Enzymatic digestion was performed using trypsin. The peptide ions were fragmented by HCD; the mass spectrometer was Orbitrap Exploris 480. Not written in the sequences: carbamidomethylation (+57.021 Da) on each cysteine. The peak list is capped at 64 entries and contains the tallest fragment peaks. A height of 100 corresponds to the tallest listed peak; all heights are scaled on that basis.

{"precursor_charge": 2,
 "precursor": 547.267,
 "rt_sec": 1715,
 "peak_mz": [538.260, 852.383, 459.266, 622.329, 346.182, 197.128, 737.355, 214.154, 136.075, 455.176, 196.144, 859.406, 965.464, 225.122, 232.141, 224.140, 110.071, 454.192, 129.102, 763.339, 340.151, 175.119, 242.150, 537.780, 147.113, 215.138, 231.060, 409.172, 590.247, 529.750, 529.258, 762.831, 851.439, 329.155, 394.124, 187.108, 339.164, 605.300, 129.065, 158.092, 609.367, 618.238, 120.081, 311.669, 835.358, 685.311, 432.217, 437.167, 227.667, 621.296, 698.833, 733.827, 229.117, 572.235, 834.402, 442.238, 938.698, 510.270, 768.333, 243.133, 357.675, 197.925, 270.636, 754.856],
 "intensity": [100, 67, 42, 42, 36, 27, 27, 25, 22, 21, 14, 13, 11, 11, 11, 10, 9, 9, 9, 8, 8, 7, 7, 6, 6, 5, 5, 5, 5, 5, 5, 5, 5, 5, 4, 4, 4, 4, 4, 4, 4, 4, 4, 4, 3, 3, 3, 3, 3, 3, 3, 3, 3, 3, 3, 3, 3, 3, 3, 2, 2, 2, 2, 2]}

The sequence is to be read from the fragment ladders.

Precursor (2+) at m/z 547.267: neutral mass 1092.519 Da.

y ladder, read from the C-terminal end, beginning with water plus a proton (19.018):
y1 175.119: +156.101 = R
y2 232.141: +57.022 = G
y3 346.182: +114.041 = N
y4 459.266: +113.084 = L/I
y5 622.329: +163.063 = Y
y6 737.355: +115.026 = D
y7 852.383: +115.028 = D
y8 965.464: +113.081 = L/I
Delta (MH+ - last y): 128.06 = Q

matched_peptide = QLDDYLNGR; calculated_mass = 1092.520 Da. The mass differences alone cannot distinguish L from I.

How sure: secure, 99%
Fragment ions:
p-H2O++	538.26
y7+	852.38
y4+	459.27
y5+	622.33
y3+	346.18
y6+	737.36
a2+	214.15
immonium Y	136.08
b4-NH3+	455.18
y8+	965.46
b2-NH3+	225.12
y2+	232.14
b2-H2O+	224.14
b4-H2O+	454.19
b3-NH3+	340.15
y1+	175.12
b2+	242.15
internal-DD	231.06
y3-NH3+	329.16
internal-DDY	394.12
b3-H2O+	339.16
y5-NH3+	605.30
y1-NH3+	158.09
b5-NH3+	618.24
y5++	311.67
y7-NH3+	835.36
internal-LD	229.12
y4-NH3+	442.24